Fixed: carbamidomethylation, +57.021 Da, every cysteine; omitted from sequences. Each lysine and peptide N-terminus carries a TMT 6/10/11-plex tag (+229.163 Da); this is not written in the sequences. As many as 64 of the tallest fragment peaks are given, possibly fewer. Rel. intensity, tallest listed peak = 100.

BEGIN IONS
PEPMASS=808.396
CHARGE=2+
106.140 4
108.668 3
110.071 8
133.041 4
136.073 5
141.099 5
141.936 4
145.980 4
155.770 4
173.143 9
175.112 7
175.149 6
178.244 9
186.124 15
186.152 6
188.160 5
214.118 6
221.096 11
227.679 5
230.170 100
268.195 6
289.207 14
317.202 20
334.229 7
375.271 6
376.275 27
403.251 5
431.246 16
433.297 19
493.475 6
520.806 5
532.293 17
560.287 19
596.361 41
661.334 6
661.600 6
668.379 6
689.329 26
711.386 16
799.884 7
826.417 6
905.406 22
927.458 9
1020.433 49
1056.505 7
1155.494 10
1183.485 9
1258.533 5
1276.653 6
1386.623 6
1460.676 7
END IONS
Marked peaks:
  230.170 intact tag
  1020.433 b7
  596.361 y3
  376.275 y1
  689.329 b4
  905.406 b6
  317.202 b1
  560.287 b3
  433.297 y2
  532.293 a3
  711.386 y4
  431.246 b2
  289.207 a1
  1155.494 a8
  927.458 y6
  1183.485 b8
  1056.505 y7
  799.884 precursor-17^2+
  661.334 a4
  826.417 y5
  136.073 Imm-Y
  403.251 a2
Possible peptides:
1) SNEETDDYGK: high, 99%
Matched intensity: 71%
Bonds covered: 9 of 9
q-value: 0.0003
Protein: Cyclin-dependent kinase 12 (CDK12, Q9NYV4)
Protein's organism: Homo sapiens
Observed mass: 1614.777 Da
Residues the ladder does not order: none

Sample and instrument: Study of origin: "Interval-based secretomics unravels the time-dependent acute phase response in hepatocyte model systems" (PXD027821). Sample: Homo sapiens. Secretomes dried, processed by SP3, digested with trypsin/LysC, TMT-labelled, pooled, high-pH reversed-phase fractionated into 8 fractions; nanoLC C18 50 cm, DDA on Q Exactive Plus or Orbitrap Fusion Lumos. The sample: material: secretome (cell culture supernatant). Proteins were cut into peptides with trypsin.